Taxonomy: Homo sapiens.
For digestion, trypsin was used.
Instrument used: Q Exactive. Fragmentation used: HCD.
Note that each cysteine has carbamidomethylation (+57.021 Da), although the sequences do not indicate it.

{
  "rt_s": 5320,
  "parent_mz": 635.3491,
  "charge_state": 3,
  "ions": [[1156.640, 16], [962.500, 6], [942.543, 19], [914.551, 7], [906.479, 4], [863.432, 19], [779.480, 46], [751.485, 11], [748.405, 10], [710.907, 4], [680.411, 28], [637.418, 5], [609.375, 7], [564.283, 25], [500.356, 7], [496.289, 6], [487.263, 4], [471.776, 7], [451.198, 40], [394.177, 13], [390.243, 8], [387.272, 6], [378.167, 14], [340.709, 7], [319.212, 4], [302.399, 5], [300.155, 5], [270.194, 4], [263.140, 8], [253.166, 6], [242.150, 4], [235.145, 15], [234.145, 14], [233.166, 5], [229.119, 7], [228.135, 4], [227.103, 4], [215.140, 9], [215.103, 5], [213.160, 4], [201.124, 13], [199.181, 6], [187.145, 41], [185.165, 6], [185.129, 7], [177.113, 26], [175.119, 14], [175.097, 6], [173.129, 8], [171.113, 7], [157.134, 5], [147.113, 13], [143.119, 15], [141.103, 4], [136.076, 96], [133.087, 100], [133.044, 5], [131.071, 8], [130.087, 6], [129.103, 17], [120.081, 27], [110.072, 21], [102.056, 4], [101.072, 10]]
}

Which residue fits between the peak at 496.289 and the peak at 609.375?
Observed 113.086, residue mass 113.084, matched to leucine or isoleucine (L/I).

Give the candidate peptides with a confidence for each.
- LRPEIAVYVDLALGCSK - 99%

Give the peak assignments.
y1 (147.113), y2 (234.145), y3 (394.177), y4 (451.198), y5 (564.283), y7 (748.405), y8 (863.432), y9 (962.500), b2 (270.194), b4 (496.289), b5 (609.375), b6 (680.411), b6^2 (340.709), b7 (779.480), b7^2 (390.243), b8 (942.543), b8^2 (471.776), b10 (1156.640), y1-H2O (129.103), y1-NH3 (130.087), b2-NH3 (253.166), b3-H2O^2 (175.119), a7 (751.485), a8 (914.551), internal-AV-CO (143.119), internal-IA-CO (157.134), internal-AV (171.113), internal-IA (185.129), internal-DL-CO (201.124), internal-VD (215.103), internal-PE (227.103), internal-DL (229.119), internal-VY-CO (235.145), internal-ALG (242.150), internal-VY (263.140), internal-DLA (300.155), internal-YVD (378.167), E immonium (102.056), C(cam) immonium (133.044), Y immonium (136.076)

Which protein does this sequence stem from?
Probable E3 ubiquitin-protein ligase HERC1 (HERC1, Q15751), residues 1214 to 1230.